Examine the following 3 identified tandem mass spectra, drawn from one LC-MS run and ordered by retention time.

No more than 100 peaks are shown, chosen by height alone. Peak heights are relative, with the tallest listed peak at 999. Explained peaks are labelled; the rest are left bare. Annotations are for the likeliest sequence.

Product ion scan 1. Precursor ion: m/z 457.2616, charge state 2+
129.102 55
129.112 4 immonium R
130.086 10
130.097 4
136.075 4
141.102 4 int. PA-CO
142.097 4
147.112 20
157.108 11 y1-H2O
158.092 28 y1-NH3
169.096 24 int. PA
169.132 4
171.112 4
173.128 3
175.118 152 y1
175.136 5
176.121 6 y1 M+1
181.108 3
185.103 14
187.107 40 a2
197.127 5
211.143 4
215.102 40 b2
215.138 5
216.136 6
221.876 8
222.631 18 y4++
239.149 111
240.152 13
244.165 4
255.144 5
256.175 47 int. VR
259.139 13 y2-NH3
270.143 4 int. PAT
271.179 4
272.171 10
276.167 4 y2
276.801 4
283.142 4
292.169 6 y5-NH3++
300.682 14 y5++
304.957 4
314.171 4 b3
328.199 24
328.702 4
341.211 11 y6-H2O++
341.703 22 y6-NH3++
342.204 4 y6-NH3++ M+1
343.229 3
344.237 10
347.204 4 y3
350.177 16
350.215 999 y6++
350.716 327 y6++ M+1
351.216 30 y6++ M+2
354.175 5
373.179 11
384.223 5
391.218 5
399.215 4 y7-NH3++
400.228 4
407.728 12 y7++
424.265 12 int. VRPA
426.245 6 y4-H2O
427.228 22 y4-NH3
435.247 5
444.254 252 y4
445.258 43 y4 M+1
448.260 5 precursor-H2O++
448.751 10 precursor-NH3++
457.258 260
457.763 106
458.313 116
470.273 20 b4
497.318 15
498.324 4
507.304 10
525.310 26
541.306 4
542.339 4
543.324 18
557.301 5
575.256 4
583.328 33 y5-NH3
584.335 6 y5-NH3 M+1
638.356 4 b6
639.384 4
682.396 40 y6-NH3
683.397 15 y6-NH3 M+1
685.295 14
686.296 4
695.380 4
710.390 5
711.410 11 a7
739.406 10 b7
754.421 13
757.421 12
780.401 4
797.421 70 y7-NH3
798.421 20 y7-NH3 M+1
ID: VDVRPATR, probability 99%
Explained intensity: 70%
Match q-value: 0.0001

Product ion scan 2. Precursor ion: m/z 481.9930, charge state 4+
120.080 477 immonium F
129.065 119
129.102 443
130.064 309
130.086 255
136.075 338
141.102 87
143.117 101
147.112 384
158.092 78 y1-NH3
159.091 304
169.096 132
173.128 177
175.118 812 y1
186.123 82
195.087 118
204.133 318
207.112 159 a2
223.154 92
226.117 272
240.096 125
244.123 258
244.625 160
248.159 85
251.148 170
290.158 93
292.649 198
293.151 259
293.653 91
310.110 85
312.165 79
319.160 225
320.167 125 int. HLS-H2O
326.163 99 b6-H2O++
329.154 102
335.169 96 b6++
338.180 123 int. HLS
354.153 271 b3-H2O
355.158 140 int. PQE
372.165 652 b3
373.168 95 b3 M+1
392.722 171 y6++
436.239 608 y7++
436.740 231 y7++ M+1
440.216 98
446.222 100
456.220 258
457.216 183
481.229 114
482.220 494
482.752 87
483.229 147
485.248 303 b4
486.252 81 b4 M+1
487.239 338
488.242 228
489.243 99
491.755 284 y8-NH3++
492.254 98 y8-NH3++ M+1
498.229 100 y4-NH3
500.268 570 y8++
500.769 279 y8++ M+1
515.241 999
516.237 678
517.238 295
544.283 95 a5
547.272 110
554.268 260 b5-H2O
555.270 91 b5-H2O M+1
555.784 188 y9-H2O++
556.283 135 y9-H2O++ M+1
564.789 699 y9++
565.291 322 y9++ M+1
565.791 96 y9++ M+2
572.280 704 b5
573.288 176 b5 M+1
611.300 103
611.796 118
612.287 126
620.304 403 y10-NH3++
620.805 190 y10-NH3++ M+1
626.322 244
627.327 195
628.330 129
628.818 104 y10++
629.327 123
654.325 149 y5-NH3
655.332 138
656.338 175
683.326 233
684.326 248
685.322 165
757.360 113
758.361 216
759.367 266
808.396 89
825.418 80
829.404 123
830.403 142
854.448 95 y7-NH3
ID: SFHLSPQEQSIRPQDR, probability 99%
Explained intensity: 43%
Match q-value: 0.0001
Probable second peptide in the scan: RDGWPAMGIHGDK, charge 3, m/z 480.56; its peaks: 147.11 [y1] | 319.16 [y3] | 329.15 [b3] | 456.22 [y4] | 612.29 [b5] | 626.32 [y6] | 683.33 [b6] | 757.36 [y7]

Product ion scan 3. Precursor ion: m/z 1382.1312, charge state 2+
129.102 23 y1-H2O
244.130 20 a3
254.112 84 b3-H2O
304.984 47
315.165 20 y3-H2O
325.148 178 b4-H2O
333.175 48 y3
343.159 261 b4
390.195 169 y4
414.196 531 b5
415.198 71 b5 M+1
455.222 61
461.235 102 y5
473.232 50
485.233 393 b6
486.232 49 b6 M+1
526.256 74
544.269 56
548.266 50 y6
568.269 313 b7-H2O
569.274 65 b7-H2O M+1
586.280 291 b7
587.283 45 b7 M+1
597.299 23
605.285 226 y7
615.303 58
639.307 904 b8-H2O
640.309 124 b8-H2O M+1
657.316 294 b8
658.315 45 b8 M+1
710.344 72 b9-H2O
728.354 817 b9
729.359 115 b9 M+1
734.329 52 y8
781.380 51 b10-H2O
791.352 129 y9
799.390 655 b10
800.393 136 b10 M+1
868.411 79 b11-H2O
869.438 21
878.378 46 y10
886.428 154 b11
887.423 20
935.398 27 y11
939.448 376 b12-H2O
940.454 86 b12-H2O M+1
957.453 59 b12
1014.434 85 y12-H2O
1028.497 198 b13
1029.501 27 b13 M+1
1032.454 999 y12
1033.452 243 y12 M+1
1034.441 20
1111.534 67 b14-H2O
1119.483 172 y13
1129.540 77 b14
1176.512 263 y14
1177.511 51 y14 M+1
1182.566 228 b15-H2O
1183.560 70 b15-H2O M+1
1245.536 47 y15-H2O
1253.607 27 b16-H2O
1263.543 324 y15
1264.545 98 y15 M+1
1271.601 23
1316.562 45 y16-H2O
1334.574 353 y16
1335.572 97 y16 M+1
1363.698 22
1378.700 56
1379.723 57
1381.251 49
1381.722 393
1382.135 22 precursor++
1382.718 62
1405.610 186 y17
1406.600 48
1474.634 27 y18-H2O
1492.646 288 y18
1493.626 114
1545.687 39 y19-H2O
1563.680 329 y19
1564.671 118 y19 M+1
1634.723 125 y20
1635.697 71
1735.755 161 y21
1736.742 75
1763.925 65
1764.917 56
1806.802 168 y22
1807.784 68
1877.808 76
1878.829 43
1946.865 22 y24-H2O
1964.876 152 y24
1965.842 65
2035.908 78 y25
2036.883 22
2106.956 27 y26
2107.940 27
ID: (+42.01)-AASAAATAAASAATAASAASGSPGSGEGSAGGEK, probability 99%
Explained intensity: 87%
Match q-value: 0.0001

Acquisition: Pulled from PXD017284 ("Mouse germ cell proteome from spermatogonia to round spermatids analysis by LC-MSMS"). Derived from Mus musculus. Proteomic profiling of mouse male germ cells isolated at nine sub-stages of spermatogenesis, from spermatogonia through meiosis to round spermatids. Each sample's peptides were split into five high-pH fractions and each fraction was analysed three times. The digesting enzyme was trypsin. Fragmentation was carried out by HCD, with Q Exactive HF as the instrument.